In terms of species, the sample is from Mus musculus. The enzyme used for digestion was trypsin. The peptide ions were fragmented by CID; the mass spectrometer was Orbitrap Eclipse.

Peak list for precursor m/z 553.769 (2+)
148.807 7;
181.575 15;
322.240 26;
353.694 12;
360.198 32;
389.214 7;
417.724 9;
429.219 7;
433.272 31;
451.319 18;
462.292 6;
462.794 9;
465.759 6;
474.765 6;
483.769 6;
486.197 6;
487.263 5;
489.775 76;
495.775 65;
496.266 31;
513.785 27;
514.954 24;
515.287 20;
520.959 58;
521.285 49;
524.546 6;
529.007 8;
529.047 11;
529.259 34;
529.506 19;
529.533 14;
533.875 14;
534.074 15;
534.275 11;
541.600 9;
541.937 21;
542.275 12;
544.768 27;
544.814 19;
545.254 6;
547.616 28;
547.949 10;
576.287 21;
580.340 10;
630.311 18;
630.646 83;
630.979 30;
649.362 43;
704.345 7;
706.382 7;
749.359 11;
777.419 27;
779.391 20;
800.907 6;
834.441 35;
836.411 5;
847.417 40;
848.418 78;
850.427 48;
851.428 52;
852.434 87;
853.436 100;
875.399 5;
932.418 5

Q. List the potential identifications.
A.
- (tmtpro)-QFS(ph)GAGR	high, 99%

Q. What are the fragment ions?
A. 360.198 y4, 429.219 y5-98, 433.272 b1, 544.768 precursor-18^2, 545.254 precursor-17^2, 576.287 y6-98, 580.340 b2, 649.362 b3-98, 706.382 b4-98, 777.419 b5-98, 834.441 b6-98, 875.399 b5, 932.418 b6

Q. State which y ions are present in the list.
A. y4.

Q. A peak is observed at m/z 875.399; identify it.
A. The annotation at m/z 875.399 is b5, which stands for the first 5 residues (QFSGA), charge 1+.

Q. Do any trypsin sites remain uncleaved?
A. None.

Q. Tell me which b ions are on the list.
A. b1, b2, b5 and b6.